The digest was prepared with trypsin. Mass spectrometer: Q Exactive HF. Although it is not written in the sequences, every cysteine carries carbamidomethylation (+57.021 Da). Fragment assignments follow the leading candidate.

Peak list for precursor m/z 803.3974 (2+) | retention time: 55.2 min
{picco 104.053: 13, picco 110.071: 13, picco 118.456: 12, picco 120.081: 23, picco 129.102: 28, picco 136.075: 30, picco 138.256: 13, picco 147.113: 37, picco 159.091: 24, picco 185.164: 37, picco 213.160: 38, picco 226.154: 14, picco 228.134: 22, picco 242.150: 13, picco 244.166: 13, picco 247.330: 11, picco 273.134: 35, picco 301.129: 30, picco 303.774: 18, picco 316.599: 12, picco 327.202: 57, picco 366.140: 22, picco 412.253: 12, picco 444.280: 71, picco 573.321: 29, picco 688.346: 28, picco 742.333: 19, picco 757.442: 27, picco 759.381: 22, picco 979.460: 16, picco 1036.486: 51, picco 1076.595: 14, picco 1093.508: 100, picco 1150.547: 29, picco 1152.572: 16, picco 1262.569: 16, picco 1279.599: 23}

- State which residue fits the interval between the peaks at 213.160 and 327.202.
  The separation is 114.042, consistent with asparagine (N) at residue mass 114.043.

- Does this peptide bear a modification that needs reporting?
  Modifications to report: none.

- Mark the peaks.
  147.11,y1 +K
444.28,y4 +PLS
573.32,y5 +E
688.35,y6 +D
759.38,y7 +A
979.46,y9 +GY
1036.49,y10 +G
1093.51,y11 +G
1279.60,y12 +W
213.16,b2 +VL
327.20,b3 +N
129.10,y1-H2O
1262.57,y12-NH3
185.16,a2
228.13,internal LN
273.13,internal NW-CO
301.13,internal NW
136.08,Y immonium
159.09,W immonium

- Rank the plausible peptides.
  VLNWGGGYADEPLSK (0.99)

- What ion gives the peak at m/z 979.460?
  The peak at m/z 979.460 is the ion y9, which here means the last 9 residues (GYADEPLSK), charge 1+.

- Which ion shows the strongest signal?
  m/z 1093.508, ion y11, the last 11 residues (GGGYADEPLSK), charge 1+.

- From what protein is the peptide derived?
  Diacylglycerol kinase (LOC116292254, A0A6P8HRS5, Actinia tenebrosa), residues 370 to 384.